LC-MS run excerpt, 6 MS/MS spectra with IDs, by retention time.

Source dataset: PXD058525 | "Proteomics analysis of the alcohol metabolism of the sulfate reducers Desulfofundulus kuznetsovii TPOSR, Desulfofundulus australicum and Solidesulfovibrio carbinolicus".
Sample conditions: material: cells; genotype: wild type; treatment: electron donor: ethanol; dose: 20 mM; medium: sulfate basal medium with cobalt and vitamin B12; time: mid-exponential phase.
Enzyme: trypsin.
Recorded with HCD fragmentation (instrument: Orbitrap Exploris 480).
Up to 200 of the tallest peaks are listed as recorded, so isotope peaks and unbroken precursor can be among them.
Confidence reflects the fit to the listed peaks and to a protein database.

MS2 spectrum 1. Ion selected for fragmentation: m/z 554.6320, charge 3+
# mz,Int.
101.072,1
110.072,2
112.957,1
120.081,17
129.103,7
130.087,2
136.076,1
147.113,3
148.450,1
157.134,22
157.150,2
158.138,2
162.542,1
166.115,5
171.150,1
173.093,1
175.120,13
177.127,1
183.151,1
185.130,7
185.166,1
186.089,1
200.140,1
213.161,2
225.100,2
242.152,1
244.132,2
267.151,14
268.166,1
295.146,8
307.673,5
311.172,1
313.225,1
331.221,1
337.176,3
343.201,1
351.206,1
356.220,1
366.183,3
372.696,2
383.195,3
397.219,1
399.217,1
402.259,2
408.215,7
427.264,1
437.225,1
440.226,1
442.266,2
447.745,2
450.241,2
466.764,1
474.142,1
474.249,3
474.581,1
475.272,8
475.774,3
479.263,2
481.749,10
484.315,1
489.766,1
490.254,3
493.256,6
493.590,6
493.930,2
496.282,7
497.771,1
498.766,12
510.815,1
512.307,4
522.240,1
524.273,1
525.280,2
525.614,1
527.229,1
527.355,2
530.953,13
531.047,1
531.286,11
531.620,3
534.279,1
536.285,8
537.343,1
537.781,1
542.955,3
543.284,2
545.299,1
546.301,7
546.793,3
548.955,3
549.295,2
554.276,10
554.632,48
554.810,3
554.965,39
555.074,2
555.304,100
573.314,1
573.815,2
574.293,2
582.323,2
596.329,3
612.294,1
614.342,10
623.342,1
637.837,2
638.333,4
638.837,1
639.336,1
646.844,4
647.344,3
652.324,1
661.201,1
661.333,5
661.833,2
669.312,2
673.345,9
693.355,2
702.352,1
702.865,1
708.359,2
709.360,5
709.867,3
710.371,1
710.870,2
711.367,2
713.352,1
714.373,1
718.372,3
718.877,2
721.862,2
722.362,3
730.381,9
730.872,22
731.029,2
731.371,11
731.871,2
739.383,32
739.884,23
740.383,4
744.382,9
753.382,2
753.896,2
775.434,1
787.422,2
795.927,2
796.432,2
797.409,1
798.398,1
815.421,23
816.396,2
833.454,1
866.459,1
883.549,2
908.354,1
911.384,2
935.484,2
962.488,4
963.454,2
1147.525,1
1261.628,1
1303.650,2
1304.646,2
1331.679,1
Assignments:
imm Q 101.072
imm Y 136.076
a2 157.134
a2 isotope 158.138
y2(2+) 166.115
y1 175.120
b2 185.130
b3 242.152
y2 331.221
y6(2+) 397.219
y7-NH3(2+) 466.764
y11(3+) 474.249
y11(3+) isotope 474.581
y7(2+) 475.272
y7(2+) isotope 475.774
y12(3+) 493.256
y12(3+) isotope 493.590
y8-NH3(2+) 524.273
y13(3+) 530.953
y13(3+) isotope 531.286
y13(3+) 2nd isotope 531.620
precursor-NH3(3+) 548.955
precursor-NH3(3+) isotope 549.295
precursor(3+) 554.632
precursor(3+) isotope 554.965
y9-H2O(2+) 573.314
y9-NH3(2+) 573.815
y9(2+) 582.323
y10-H2O(2+) 637.837
y10-NH3(2+) 638.333
y10-NH3(2+) isotope 638.837
y10-NH3(2+) 2nd isotope 639.336
y10(2+) 646.844
y10(2+) isotope 647.344
y11-NH3(2+) 702.352
b7 713.352
y12-H2O(2+) 730.381
y12-NH3(2+) 730.872
y12-NH3(2+) isotope 731.371
y12-NH3(2+) 2nd isotope 731.871
y12(2+) 739.383
y12(2+) isotope 739.884
y12(2+) 2nd isotope 740.383
b13(2+) 744.382
y6-H2O 775.434
y13-NH3(2+) 787.422
y13(2+) 795.927
y13(2+) isotope 796.432
b12 1331.679
Candidate: ALGQEVDRGIYERR, very strong
Intensity explained: 44%
From protein: Aminotransferase (C3Y92_04630, A0A4P6HJ19)
Probable second peptide in the scan: LPGLDPDARR (2+, m/z 555.31): b3 268.166, y3 402.259, b5 496.282, y5 614.342, b7 708.359

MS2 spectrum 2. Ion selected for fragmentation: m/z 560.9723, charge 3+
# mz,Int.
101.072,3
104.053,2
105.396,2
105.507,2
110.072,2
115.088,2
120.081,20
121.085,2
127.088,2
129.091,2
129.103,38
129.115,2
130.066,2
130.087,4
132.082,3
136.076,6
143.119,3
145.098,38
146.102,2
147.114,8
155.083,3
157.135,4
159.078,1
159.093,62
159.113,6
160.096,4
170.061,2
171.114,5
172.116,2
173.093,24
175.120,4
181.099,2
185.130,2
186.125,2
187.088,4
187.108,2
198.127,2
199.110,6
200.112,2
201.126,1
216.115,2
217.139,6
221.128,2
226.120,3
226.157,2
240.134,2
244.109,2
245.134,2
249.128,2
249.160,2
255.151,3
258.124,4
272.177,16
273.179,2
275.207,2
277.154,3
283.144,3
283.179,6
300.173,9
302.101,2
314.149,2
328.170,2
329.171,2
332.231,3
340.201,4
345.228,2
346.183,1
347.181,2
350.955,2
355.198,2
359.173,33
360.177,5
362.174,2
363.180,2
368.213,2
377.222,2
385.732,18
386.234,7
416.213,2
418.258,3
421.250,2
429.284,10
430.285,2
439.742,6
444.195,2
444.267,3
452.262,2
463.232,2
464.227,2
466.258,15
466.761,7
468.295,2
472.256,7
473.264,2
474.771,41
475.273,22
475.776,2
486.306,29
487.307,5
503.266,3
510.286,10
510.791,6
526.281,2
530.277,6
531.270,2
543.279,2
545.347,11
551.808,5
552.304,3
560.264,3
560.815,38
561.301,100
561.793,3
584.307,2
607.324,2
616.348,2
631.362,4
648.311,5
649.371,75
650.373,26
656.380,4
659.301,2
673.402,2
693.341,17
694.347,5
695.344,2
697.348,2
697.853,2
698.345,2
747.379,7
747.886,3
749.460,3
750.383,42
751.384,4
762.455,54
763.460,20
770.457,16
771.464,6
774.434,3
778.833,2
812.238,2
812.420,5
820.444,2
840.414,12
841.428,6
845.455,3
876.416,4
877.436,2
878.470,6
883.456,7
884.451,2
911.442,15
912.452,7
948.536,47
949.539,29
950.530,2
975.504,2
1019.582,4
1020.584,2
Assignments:
imm Q 101.072
imm M 104.053
imm F 120.081
imm F isotope 121.085
b2-NH3(2+) 127.088
y1-H2O 129.103
a1 129.115
y1-NH3 130.087
imm Y 136.076
y1 147.114
y2-H2O 186.125
y2-NH3 187.108
y3 332.231
b5(2+) 347.181
y8-NH3(2+) 377.222
y8(2+) 385.732
y8(2+) isotope 386.234
y9(2+) 421.250
b4 530.277
y6 545.347
y7-NH3 656.380
y7 673.402
b5 693.341
b5 isotope 694.347
b5 2nd isotope 695.344
y13-H2O(2+) 697.348
y13-H2O(2+) isotope 697.853
y8 770.457
y8 isotope 771.464
a6 812.420
b6 840.414
a7 883.456
a7 isotope 884.451
b7 911.442
b7 isotope 912.452
Candidate: RIMEYFAPQGGVKGK, very strong
Intensity explained: 19%
From protein: UDP-glucose 6-dehydrogenase (C3Y92_12650, A0A4P6I2H5)
Probable second peptide in the scan: TAWLYGPGKK (2+, m/z 560.81): b2 173.093, y2 275.207, b3 359.173, y4 429.284, b4 472.256, y5 486.306, y6 649.371, y7 762.455, y8 948.536

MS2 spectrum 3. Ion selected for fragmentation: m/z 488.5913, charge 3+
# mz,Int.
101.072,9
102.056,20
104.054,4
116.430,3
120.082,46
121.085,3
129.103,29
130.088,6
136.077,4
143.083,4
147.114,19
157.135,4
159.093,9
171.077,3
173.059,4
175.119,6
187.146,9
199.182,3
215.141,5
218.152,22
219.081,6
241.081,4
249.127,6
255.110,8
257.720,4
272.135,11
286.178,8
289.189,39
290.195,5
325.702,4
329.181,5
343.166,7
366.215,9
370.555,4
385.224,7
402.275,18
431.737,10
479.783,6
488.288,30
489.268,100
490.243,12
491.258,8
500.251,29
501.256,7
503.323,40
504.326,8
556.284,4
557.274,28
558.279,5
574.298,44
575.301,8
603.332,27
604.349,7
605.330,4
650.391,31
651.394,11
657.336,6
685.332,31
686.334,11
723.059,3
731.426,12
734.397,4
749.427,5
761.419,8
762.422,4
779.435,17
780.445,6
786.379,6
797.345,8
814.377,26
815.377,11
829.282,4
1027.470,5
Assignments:
imm Q 101.072
imm E 102.056
imm F 120.082
imm F isotope 121.085
y1-H2O 129.103
y1-NH3 130.088
int AA 143.083
y1 147.114
int DG 173.059
int TI-CO 187.146
int TI 215.141
y2 218.152
int FT 249.127
b2-NH3 255.110
b2 272.135
int TIA 286.178
y3 289.189
y3 isotope 290.195
y6(2+) 325.702
b6(2+) 343.166
b3 385.224
y4 402.275
int EFTI 491.258
b4 500.251
b4 isotope 501.256
y5 503.323
y5 isotope 504.326
b5 557.274
b5 isotope 558.279
y6 650.391
y6 isotope 651.394
a6 657.336
b6 685.332
b6 isotope 686.334
y7-H2O 761.419
y7-H2O isotope 762.422
y7 779.435
y7 isotope 780.445
a7 786.379
b7-NH3 797.345
b7 814.377
b7 isotope 815.377
Candidate: DRLDGQEFTIAAK, very strong
Intensity explained: 63%
From protein: Glycerol-3-phosphate dehydrogenase (C3Y92_12695, A0A4P6HLH1)

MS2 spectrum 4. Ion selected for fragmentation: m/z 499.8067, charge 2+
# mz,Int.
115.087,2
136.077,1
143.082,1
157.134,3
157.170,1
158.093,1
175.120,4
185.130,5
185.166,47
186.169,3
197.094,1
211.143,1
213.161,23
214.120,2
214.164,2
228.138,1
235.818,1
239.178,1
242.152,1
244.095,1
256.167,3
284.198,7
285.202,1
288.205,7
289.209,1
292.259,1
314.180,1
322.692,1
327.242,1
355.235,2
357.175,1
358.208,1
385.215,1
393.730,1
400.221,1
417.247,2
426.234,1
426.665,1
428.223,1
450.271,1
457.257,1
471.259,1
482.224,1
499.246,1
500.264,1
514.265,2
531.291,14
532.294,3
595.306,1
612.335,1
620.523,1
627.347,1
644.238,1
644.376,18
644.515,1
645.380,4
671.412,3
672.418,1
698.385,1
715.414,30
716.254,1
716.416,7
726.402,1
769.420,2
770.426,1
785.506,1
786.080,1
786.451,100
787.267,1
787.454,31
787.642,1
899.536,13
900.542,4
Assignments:
int AA-CO 115.087
int AA 143.082
int LA-CO 157.134
y1-NH3 158.093
y1 175.120
int LA 185.130
a2 185.166
a2 isotope 186.169
b2 213.161
b2 isotope 214.164
int LN 228.138
int NE 244.095
int LAA 256.167
b3 284.198
b3 isotope 285.202
y2 288.205
y2 isotope 289.209
y5-NH3(2+) 314.180
y5(2+) 322.692
a4 327.242
b4 355.235
y6(2+) 358.208
y7-NH3(2+) 385.215
y7(2+) 393.730
y3-NH3 400.221
y3 417.247
y8(2+) 450.271
y4-NH3 514.265
y4 531.291
y4 isotope 532.294
y5-NH3 627.347
y5 644.376
y5 isotope 645.380
y6-NH3 698.385
y6 715.414
y6 isotope 716.416
y7-NH3 769.420
y7-NH3 isotope 770.426
y7 786.451
y7 isotope 787.454
y8 899.536
y8 isotope 900.542
Candidate: VLAALNEIR, very strong
Intensity explained: 94%
From protein: Chaperone protein ClpB (clpB, A0A4P6HKD8)

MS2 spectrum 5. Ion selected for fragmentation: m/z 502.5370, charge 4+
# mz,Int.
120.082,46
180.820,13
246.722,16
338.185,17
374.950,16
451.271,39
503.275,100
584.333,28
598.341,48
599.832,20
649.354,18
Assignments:
imm F 120.082
y2 338.185
y3 451.271
b10(2+) 584.333
y4 598.341
Candidate: VRDKIVPLMDELFIYR, strong
Intensity explained: 49%
From protein: DNA polymerase I (polA, A0A4P6HPB9)

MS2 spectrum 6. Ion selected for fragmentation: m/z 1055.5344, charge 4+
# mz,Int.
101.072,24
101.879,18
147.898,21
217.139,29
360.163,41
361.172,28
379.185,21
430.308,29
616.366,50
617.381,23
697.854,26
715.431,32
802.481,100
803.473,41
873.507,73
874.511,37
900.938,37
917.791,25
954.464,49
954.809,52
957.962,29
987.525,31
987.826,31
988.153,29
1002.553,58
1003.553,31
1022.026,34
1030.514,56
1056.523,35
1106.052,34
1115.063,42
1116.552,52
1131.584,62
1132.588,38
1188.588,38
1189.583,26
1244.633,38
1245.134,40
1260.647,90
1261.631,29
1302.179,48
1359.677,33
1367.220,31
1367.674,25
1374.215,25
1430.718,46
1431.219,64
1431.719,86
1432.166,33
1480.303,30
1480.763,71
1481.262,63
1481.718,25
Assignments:
imm Q 101.072
a2 217.139
b3 360.163
y4 430.308
y6 616.366
b12(2+) 697.854
y7 715.431
y8 802.481
y9 873.507
y9 isotope 874.511
b16(2+) 900.938
y10 1002.553
y10 isotope 1003.553
b19-NH3(2+) 1106.052
y11 1131.584
y11 isotope 1132.588
b21(2+) 1244.633
b21(2+) isotope 1245.134
y12 1260.647
b22(2+) 1302.179
y13 1359.677
b24(2+) 1430.718
b24(2+) isotope 1431.219
b24(2+) 2nd isotope 1431.719
Candidate: LMDLALEERDHATASFLKWFIDEQVEEEASVADVIAK, strong
Intensity explained: 53%
From protein: Ferritin (C3Y92_07995, A0A4P6HJX0)